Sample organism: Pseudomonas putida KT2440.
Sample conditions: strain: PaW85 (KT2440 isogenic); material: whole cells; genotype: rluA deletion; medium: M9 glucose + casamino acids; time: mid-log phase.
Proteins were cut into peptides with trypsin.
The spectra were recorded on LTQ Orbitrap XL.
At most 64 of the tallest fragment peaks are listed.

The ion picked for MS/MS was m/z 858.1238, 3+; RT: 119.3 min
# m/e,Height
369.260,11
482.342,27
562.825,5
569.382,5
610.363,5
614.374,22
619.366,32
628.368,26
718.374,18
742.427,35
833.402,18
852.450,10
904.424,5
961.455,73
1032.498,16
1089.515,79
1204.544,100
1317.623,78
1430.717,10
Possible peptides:
- RVILSKENTTIIDGAGADTEIEAR (near certain, 99%)
Intensity explained: 95%
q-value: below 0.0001
Protein's organism: Pseudomonas putida
Measured neutral mass: 2571.350 Da
Ion assignments: y12 1204.544, y11 1089.515, y13 1317.623, y9 961.455, b13²⁺ 742.427, b11-H2O²⁺ 619.366, b4 482.342, b11²⁺ 628.368, y6 718.374, y7 833.402, y10 1032.498, b3 369.260, y14 1430.717, precursor-NH3³⁺ 852.450, b10-H2O²⁺ 562.825, b5 569.382, y8 904.424